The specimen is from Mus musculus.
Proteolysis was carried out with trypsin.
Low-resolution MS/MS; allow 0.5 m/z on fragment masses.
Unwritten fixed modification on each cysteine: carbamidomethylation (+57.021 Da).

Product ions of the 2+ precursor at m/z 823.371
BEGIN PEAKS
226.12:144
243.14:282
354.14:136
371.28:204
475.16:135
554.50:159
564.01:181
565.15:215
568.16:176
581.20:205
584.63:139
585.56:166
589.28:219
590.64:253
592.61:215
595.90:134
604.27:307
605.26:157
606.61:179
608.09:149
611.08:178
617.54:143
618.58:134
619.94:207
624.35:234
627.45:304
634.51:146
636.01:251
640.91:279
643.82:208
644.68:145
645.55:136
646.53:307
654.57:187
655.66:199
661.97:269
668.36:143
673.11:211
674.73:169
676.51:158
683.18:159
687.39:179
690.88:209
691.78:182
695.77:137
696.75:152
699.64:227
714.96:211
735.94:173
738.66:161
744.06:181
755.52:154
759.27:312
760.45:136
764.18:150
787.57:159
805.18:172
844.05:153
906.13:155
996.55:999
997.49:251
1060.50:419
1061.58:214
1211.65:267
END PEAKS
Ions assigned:
y5	604.27
y10	1060.50
b2 +NQ	243.14
b3 +Q	371.28
b6 +SQP	683.18
b2-NH3	226.12
b3-NH3	354.14
b5-H2O	568.16
y5 M+1	605.26
y10 M+1	1061.58
Proposed sequence: NQQSQPSGQSPQGM[Oxidation]R - 0.90
Modifications: oxidation on M14 | Theoretical neutral mass: 1644.7274 Da | Cleavages seen: 5 of 14 | Source protein: Histone acetyltransferase p300 (Ep300, B2RWS6) | Residues: 491-505 | Order taken from the database: N1-Q2, S4-Q5, S7-S10, P11-R15